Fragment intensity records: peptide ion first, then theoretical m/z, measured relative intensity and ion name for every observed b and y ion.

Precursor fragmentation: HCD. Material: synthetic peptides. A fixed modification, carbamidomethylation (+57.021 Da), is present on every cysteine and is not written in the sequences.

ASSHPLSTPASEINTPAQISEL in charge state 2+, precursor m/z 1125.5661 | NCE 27
(261.145,5) y2+;
(348.177,6) y3+;
(383.167,20) b4+;
(461.261,8) y4+;
(583.278,7) b12++;
(589.319,14) y5+;
(593.304,15) b6+;
(639.820,5) b13++;
(680.336,11) b7+;
(696.841,6) b14++;
(747.365,30) b15++;
(757.409,100) y7+;
(781.384,36) b8+;
(831.410,16) b17++;
(858.457,19) y8+;
(878.437,6) b9+;
(895.439,36) b18++;
(949.474,16) b10+;
(951.981,45) b19++;
(972.500,9) y9+;
(995.497,8) b20++;
(1036.506,7) b11+;
(1060.019,8) b21++;
(1085.584,4) y10+;
(1165.548,32) b12+;
(1278.632,45) b13+;
(1392.675,34) b14+;
(1469.748,13) y14+;
(1493.723,94) b15+;
(1661.813,17) b17+;
(1789.871,8) b18+

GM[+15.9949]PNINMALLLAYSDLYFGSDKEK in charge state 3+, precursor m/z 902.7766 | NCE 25
(147.113,4) y1+;
(205.064,35) b2+;
(404.250,6) y3+;
(416.160,4) b4+;
(529.244,8) b5+;
(543.777,4) y9++;
(663.331,6) y6+;
(761.857,4) y13++;
(810.399,11) y7+;
(818.399,7) y14++;
(874.941,8) y15++;
(931.483,8) y16++;
(967.001,11) y17++;
(973.463,11) y8+;
(1032.521,7) y18++;
(1089.543,21) y19++;
(1146.085,12) y20++;
(1201.573,4) y10+;
(1203.106,8) y21++;
(1251.633,100) y22++;
(1288.606,6) y11+;
(1451.669,7) y12+;
(1522.706,7) y13+

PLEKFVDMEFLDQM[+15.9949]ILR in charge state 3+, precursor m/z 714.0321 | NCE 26
(175.119,6) y1+;
(211.144,3) b2+;
(288.203,2) y2+;
(338.694,2) y5++;
(340.187,2) b3+;
(396.208,2) y6++;
(401.287,2) y3+;
(415.226,1) b7++;
(452.750,3) y7++;
(545.268,6) b9++;
(548.323,3) y4+;
(618.802,4) b10++;
(675.344,2) b11++;
(676.381,6) y5+;
(714.419,100) b6+;
(791.408,20) y6+;
(796.887,1) b13++;
(829.445,1) b7+;
(904.492,10) y7+;
(960.486,2) b8+;
(965.476,2) y15++;
(1051.560,5) y8+;
(1089.529,6) b9+;
(1236.597,4) b10+

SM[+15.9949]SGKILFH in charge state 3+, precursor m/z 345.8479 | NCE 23
(156.077,100) y1+;
(235.075,7) b2+;
(265.160,4) y4++;
(303.145,10) y2+;
(357.719,5) y6++;
(401.235,49) y7++;
(416.229,17) y3+;
(474.752,22) y8++;
(529.313,11) y4+

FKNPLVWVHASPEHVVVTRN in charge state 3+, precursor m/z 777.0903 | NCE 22
(133.061,12) y1+;
(276.171,43) b2+;
(390.210,38) y3+;
(390.214,38) b3+;
(525.788,8) y9++;
(588.346,7) y5+;
(604.823,6) y11++;
(640.351,10) b11++;
(673.352,11) y12++;
(722.886,9) y13++;
(753.399,11) b13++;
(815.926,28) y14++;
(821.928,6) b14++;
(871.462,7) b15++;
(953.516,10) y8+;
(970.529,100) y17++;
(970.531,100) b17++;
(984.567,5) b8+;
(1027.550,82) y18++;
(1050.569,11) y9+

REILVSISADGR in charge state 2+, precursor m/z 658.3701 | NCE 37
(175.119,11) y1+;
(232.140,100) y2+;
(286.151,5) b2+;
(347.167,2) y3+;
(399.235,2) b3+;
(418.204,1) y4+;
(505.237,2) y5+;
(512.319,5) b4+;
(611.388,7) b5+;
(618.321,3) y6+;
(698.420,7) b6+;
(705.353,11) y7+;
(804.421,7) y8+;
(811.504,4) b7+;
(898.536,4) b8+;
(917.505,8) y9+;
(969.573,4) b9+;
(1030.589,9) y10+;
(1084.600,44) b10+;
(1141.621,3) b11+;
(1159.632,11) y11+

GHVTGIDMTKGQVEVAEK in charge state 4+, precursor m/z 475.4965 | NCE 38
(147.113,62) y1+;
(195.088,100) b2+;
(276.155,25) y2+;
(294.156,39) b3+;
(347.193,44) y3+;
(395.204,13) b4+;
(446.261,32) y4+;
(452.225,60) b5+;
(494.277,14) y9++;
(544.801,8) y10++;
(565.309,16) b6+;
(575.304,18) y5+;
(610.321,6) y11++;
(667.835,4) y12++;
(674.372,11) y6+;
(680.336,13) b7+;
(803.411,3) y15++;
(859.452,36) y8+;
(987.547,7) y9+

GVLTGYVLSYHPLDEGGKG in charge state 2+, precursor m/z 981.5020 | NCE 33
(157.097,14) b2+;
(204.134,6) y2+;
(261.156,5) y3+;
(270.181,16) b3+;
(318.177,13) y4+;
(371.229,10) b4+;
(428.250,4) b5+;
(447.220,12) y5+;
(455.225,6) y9++;
(562.247,14) y6+;
(591.314,7) b6+;
(636.815,2) y12++;
(675.331,7) y7+;
(686.349,4) y13++;
(690.382,6) b7+;
(772.384,100) y8+;
(803.466,3) b8+;
(846.915,6) y16++;
(903.457,4) y17++;
(909.442,22) y9+;
(1072.506,14) y10+;
(1159.538,29) y11+;
(1190.620,6) b11+;
(1272.622,39) y12+;
(1371.690,23) y13+;
(1534.754,8) y14+;
(1591.775,15) y15+;
(1692.823,9) y16+

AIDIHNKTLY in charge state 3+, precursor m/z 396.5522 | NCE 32
(182.081,100) y1+;
(185.128,20) b2+;
(275.653,2) b5++;
(295.165,29) y2+;
(300.155,6) b3+;
(332.674,3) b6++;
(388.208,100) y6++;
(396.213,4) y3+;
(413.239,3) b4+;
(444.751,19) y7++;
(502.264,26) y8++;
(524.308,16) y4+;
(550.298,6) b5+;
(558.806,7) y9++;
(638.351,26) y5+;
(664.341,3) b6+;
(775.410,33) y6+

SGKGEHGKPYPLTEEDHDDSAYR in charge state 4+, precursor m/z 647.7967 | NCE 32
(145.061,2) b2+;
(175.119,7) y1+;
(327.154,3) b7++;
(391.201,45) b8++;
(432.186,14) y7++;
(439.728,6) b9++;
(459.220,6) b5+;
(489.699,5) y8++;
(496.251,15) y4+;
(516.558,22) y13+++;
(521.259,27) b10++;
(554.221,4) y9++;
(569.786,4) b11++;
(596.279,17) b6+;
(603.264,16) y15+++;
(611.278,14) y5+;
(653.300,11) b7+;
(669.266,23) y11++;
(698.312,5) b19+++;
(710.656,11) y18+++;
(725.808,12) y12++;
(726.305,21) y6+;
(727.322,6) b20+++;
(772.677,16) y20+++;
(774.334,100) y13++;
(781.395,28) b8+;
(815.375,6) y21+++;
(855.866,13) y14++;
(863.364,13) y7+;
(904.392,26) y15++;
(978.391,9) y8+;
(1041.511,6) b10+;
(1107.434,7) y9+;
(1337.524,6) y11+;
(1547.661,5) y13+